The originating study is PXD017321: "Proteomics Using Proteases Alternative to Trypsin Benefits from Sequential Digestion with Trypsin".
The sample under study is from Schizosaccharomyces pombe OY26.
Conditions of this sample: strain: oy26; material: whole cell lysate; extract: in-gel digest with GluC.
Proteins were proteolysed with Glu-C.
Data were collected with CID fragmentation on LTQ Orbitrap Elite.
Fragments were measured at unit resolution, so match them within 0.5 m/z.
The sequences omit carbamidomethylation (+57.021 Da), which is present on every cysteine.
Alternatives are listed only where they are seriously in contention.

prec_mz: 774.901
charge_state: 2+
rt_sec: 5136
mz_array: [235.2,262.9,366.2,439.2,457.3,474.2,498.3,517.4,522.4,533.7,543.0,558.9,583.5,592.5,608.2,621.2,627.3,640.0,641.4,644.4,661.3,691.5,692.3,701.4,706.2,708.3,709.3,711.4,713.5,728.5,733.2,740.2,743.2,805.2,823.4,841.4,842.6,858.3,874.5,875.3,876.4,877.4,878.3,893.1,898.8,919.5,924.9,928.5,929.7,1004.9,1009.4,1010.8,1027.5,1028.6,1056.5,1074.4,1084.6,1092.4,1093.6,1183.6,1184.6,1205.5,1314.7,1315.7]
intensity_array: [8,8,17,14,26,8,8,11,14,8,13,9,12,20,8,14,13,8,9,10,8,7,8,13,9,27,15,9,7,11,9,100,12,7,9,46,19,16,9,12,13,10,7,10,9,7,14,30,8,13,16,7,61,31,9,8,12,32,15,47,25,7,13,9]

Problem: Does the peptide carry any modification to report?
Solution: No, there is none to report.

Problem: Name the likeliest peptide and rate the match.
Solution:
1) GSAKLPSSLSVGVMSE	very strong

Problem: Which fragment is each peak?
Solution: {"235.2": "y2 +SE", "366.2": "y3 +M", "621.2": "y6 +VGV", "708.3": "y7 +S", "1092.4": "y11", "1205.5": "y12 +L", "457.3": "b5", "641.4": "b7 +PS", "841.4": "b9 +SL", "928.5": "b10 +S", "1027.5": "b11 +V", "1084.6": "b12 +G", "1183.6": "b13 +V", "592.5": "b13^2", "1314.7": "b14 +M", "701.4": "b15^2 +S", "1074.4": "y11-18", "439.2": "b5-18", "711.4": "b8-17", "823.4": "b9-18", "533.7": "b12-18^2", "1056.5": "a12", "709.3": "y7 M+1", "842.6": "b9 M+1", "929.7": "b10 M+1", "1028.6": "b11 M+1", "1093.6": "y11 M+1", "1184.6": "b13 M+1", "1315.7": "b14 M+1"}

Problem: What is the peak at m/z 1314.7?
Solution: You are looking at b14 at m/z 1314.7, which corresponds to the first 14 residues (GSAKLPSSLSVGVM), charge 1+.

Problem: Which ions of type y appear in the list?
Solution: y2, y3, y6, y7, y11 and y12.

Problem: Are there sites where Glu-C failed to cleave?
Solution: Missed sites: 0.